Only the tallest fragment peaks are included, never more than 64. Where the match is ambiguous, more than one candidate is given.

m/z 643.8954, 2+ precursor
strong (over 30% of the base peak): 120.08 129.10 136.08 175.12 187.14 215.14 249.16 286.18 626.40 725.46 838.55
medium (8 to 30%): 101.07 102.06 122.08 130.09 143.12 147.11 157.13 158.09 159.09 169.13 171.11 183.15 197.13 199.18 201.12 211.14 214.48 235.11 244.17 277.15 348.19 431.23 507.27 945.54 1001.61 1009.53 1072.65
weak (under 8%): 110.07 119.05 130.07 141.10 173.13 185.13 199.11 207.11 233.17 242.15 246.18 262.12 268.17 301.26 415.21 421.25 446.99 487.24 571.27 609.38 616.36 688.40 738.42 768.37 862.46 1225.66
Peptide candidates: {"TLAYLVPLLQR": "99%"}
Theoretical neutral mass: 1285.7758 Da; Precursor mass error: +0.3 ppm; Share of listed intensity explained: 62%; Bonds covered: 6 of 10; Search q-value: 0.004; Protein match: ATP-dependent RNA helicase (PANT1444_LOCUS13631, A0A7S0EV61); Residues whose order the peaks leave open: T1-L2, P7-Q10
Ions assigned:
101.07	immonium Q
136.08	immonium Y
157.13	int LA-CO
158.09	y1-NH3
175.12	y1
183.15	int PL-CO
185.13	int LA
187.14	a2
197.13	b2-H2O
207.11	int AY-CO
211.14	int PL
215.14	b2
235.11	int AY
242.15	int LQ
249.16	int YL-CO
268.17	b3-H2O
277.15	int YL
286.18	b3
348.19	int LAY
431.23	b4-H2O
626.40	y5
725.46	y6
838.55	y7
1001.61	y8
1072.65	y9

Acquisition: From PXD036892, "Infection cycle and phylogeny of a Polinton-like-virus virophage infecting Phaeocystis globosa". Recorded for this sample: method: Q Exactive HF. Enzyme: trypsin. Ions fragmented via HCD.